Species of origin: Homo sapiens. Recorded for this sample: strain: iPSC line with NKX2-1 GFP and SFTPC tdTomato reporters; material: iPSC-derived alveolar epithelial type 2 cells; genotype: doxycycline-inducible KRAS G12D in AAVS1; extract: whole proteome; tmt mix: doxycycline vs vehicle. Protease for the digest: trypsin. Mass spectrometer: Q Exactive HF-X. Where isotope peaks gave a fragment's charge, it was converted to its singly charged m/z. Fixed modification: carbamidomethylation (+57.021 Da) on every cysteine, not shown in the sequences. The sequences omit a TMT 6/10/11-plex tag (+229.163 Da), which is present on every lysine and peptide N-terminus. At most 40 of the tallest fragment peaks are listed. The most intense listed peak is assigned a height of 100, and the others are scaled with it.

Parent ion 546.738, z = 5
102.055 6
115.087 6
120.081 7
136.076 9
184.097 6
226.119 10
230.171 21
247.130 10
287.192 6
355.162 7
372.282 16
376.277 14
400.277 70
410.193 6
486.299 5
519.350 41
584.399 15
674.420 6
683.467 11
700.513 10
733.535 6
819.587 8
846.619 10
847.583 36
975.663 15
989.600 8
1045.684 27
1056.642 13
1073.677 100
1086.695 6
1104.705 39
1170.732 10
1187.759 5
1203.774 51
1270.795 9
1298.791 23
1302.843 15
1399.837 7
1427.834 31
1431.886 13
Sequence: LKFPEPQEVVEELKK (0.99)
Modified residues: only the fixed ones; Formula: C116[13C]16H217N23[15N]4O33; Share of listed intensity explained: 69%; Protein: Selenoprotein H (SELENOH, Q8IZQ5); Location: 105-119; Taxon: Homo sapiens; Observed mass: 2728.654 Da; Stretches of unproven order: L1-K2, P4-E5
Labelled peaks:
102.055 6 immonium E
115.087 6 ?
120.081 7 immonium F
136.076 9 ?
184.097 6 ?
226.119 10 internal PQ
230.171 21 cleaved tag
247.130 10 ?
287.192 6 ?
355.162 7 internal EPQ
372.282 16 ?
376.277 14 y1
400.277 70 ?
410.193 6 ?
486.299 5 ?
519.350 41 ?
584.399 15 ?
674.420 6 ?
683.467 11 ?
700.513 10 b2
733.535 6 y2
819.587 8 a3
846.619 10 y3
847.583 36 b3
975.663 15 y4
989.600 8 ?
1045.684 27 a5
1056.642 13 b5-NH3
1073.677 100 b5
1086.695 6 y5-H2O
1104.705 39 y5
1170.732 10 b6
1187.759 5 ?
1203.774 51 y6
1270.795 9 a7
1298.791 23 b7
1302.843 15 y7
1399.837 7 a8
1427.834 31 b8
1431.886 13 y8